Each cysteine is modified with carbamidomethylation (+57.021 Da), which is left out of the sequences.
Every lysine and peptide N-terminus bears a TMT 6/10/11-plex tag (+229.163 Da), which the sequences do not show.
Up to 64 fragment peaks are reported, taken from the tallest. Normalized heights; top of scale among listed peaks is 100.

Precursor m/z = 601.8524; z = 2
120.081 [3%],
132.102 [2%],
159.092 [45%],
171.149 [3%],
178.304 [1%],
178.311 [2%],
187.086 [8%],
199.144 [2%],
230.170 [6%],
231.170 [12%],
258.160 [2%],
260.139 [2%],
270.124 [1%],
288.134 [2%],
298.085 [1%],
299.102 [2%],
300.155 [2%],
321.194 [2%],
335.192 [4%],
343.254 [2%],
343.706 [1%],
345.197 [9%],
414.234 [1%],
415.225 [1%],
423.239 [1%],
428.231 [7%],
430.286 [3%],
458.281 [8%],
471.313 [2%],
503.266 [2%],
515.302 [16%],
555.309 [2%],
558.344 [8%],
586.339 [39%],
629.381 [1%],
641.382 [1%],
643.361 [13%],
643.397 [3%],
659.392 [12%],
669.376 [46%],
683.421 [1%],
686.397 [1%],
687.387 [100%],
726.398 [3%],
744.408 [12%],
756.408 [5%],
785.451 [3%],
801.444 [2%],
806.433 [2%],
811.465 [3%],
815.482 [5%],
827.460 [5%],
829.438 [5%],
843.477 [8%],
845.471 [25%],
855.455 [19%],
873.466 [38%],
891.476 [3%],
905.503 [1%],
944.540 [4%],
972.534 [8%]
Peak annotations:
- 132.102: y1 +L
- 231.170: y2 +V
- 345.197: b1 +D
- 458.281: b2 +L
- 515.302: b3 +G
- 586.339: b4 +A
- 687.387: b5 +T
- 873.466: b6 +W
- 972.534: b7 +V
- 669.376: b5-H2O
- 855.455: b6-H2O
- 430.286: a2
- 558.344: a4
- 659.392: a5
- 845.471: a6
- 944.540: a7
- 171.149: internal-VV-CO
- 199.144: internal-VV
- 260.139: internal-TW-CO
- 270.124: internal-TW-H2O
- 288.134: internal-TW
- 159.092: immonium W
- 230.170: tag ion
Peptide call: DLGATWVVL
P(correct): 0.99
Formula: C54[13C]4H92N11[15N]O15; Mass error: -0.6 ppm; Bonds covered: 8 of 8; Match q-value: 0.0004; Protein's organism: Mus musculus; Neutral mass: 1201.690 Da; Specificity: one end was not made by the enzyme; Order not shown by the fragments: none

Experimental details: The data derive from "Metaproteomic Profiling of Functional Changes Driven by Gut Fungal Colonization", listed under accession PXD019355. Source organism: Mus musculus. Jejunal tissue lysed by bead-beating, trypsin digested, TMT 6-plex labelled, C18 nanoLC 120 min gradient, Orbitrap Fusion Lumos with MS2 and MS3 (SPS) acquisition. Recorded for this sample: material: jejunal tissue. Proteins were subjected to digestion with trypsin. These are HCD spectra acquired on Orbitrap Fusion Lumos.